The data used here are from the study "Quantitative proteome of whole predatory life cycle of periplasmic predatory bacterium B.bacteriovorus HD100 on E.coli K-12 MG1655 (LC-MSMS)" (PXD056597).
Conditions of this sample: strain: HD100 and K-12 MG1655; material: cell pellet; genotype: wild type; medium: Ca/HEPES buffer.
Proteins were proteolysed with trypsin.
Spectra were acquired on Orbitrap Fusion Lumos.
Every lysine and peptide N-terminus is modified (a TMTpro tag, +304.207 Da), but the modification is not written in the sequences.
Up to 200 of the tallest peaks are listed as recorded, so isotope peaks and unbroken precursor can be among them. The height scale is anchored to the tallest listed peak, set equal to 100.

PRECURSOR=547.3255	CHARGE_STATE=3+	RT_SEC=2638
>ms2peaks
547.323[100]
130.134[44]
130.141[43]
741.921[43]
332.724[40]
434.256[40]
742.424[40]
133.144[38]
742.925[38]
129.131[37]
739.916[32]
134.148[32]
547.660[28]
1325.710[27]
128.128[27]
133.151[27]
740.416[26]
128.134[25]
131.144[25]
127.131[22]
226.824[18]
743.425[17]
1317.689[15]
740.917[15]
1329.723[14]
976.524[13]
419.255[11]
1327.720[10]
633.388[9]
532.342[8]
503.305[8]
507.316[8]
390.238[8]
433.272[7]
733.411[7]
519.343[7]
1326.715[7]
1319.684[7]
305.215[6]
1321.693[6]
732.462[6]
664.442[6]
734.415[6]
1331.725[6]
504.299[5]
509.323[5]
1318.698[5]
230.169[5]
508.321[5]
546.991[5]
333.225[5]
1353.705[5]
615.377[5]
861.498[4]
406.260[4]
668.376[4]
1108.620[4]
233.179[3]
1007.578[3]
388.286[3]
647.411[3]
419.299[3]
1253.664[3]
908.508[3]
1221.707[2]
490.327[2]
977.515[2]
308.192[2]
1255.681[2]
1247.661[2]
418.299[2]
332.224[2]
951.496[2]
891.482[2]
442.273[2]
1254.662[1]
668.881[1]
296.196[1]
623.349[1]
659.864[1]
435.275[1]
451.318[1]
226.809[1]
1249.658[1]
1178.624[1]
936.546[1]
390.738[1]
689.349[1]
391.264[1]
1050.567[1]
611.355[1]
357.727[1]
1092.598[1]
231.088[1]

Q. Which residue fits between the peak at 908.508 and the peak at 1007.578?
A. The spacing of 99.070 matches valine (V), whose residue mass is 99.068.

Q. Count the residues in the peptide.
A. Peptide length = 9 residues.

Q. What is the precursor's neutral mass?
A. In daltons, 1638.955, from (m/z − 1.00728) × 3.

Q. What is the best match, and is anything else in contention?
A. NLTVEDGKR 99%

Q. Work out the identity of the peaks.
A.
  664.442 y(3)
  332.724 y(3)++
  390.238 y(4)++
  908.508 y(5)
  1007.578 y(6)
  504.299 y(6)++
  1108.620 y(7)
  1221.707 y(8)
  611.355 y(8)++
  419.255 b(1)
  532.342 b(2)
  633.388 b(3)
  732.462 b(4)
  861.498 b(5)
  976.524 b(6)
  647.411 y(3)-NH3
  891.482 y(5)-NH3
  615.377 b(3)-H2O
  391.264 a(1)
  547.323 prec+++
  305.215 intact tag
  127.131 reporter ion
  128.128 reporter ion
  128.134 reporter ion
  129.131 reporter ion
  130.134 reporter ion
  130.141 reporter ion
  131.144 reporter ion
  133.144 reporter ion
  133.151 reporter ion
  134.148 reporter ion
  333.225 y(3)++ iso1
  390.738 y(4)++ iso1
  547.660 prec+++ iso1

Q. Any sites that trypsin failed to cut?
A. 1, after K8.

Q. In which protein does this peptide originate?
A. RNA helicase (Bd1370, Q6MN90), residues 280 to 288.